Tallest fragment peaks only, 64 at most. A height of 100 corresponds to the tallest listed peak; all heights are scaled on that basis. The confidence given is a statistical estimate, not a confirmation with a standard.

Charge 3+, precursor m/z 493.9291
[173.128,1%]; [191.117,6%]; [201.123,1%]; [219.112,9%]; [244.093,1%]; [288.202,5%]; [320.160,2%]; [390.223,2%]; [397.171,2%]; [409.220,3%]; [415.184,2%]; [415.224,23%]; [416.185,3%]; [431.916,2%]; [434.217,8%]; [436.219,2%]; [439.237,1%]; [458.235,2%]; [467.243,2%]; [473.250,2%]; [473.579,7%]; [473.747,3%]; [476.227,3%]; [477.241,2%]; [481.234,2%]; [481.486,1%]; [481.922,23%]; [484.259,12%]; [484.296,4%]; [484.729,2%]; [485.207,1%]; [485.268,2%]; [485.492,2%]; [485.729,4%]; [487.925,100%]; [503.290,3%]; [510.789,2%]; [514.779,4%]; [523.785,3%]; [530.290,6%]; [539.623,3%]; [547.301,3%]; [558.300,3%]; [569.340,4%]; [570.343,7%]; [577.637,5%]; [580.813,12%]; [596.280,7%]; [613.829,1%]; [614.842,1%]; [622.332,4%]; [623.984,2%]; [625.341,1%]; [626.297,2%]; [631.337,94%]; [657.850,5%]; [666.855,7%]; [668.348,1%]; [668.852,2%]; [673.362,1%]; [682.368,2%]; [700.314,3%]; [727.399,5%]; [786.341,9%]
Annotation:
- y3 +QMR, 434.217
- y4 +I, 547.301
- y7^2+ +RNE, 473.747
- y8^2+ +L, 530.290
- y9^2+ +T, 580.813
- y10^2+ +T, 631.337
- y11^2+ +A, 666.855
- b2 +FA, 219.112
- b3 +T, 320.160
- b8^2+, 467.243
- b9^2+ +I, 523.785
- y10-18^2+, 622.332
- y11-18^2+, 657.850
- b6-17, 673.362
- b8-18^2+, 458.235
- b9-18^2+, 514.779
- a2, 191.117
- precursor-18^3+, 487.925
- NE internal, 244.093
Possible peptides:
* FATTLRNEIQMR (prob. 99%)
Formula: C63H106N20O19S
Calculated monoisotopic mass: 1478.7664 Da
Mass error: -0.6 ppm
Share of listed intensity explained: 60%
Cleavages seen: 7 of 11
Protein: Protein Shroom2 (Shroom2, A2ALU4)
Protein positions: 648-659
Order not fixed by the main ion series: R6-E8, Q10-R12

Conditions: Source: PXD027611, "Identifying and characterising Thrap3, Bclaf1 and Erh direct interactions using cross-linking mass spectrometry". The biological source of the sample is Mus musculus. Sample details: strain: mouse embryonic stem cells; material: nuclear extract; treatment: DSSO cross-linking; extract: anti-ARID1A immunoprecipitation, high-pH reversed-phase fractionated. The proteins had been digested by trypsin. MS2 spectra: CID, acquired on Orbitrap Fusion Lumos.